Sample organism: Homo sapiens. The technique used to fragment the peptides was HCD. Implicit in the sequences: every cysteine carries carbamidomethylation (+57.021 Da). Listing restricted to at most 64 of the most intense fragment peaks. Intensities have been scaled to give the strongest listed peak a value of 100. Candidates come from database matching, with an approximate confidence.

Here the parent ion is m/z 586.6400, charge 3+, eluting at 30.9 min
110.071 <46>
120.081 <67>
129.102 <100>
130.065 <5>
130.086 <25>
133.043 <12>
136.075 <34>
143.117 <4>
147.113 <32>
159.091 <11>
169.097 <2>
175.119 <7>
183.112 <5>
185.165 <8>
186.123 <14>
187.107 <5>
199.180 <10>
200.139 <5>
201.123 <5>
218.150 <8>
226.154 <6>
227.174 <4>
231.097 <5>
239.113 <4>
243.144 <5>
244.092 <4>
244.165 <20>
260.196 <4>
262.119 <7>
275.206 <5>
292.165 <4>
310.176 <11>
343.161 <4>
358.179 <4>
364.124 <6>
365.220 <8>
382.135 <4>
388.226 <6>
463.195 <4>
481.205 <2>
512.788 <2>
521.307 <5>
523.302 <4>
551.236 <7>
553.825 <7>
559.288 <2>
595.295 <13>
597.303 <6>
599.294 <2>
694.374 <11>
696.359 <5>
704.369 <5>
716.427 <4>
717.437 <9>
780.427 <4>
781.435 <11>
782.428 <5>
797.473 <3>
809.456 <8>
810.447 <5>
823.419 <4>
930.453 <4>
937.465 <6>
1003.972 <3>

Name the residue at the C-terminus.
Residue: lysine (K).

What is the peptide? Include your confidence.
EDHVKLVNEVTEFAK (99%)

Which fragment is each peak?
y1-H2O 129.10, imm. F 120.08, imm. H 110.07, y1 147.11, y1-NH3 130.09, y6 694.37, y2 218.15, y3 365.22, y8 937.47, b3-H2O 364.12, y2-H2O 200.14, y2-NH3 201.12, y3^2 183.11, b6-H2O 704.37, b4-H2O 463.20, y7 823.42, b3 382.14, int. VNE 343.16, b4 481.21

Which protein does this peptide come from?
Albumin (ALB, P02768), residues 61 to 75.

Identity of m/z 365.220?
Peak m/z 365.220 -> y3: the last 3 residues (FAK), charge 1+.

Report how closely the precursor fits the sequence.
Error in ppm: -0.8 (calculated m/z 586.6405).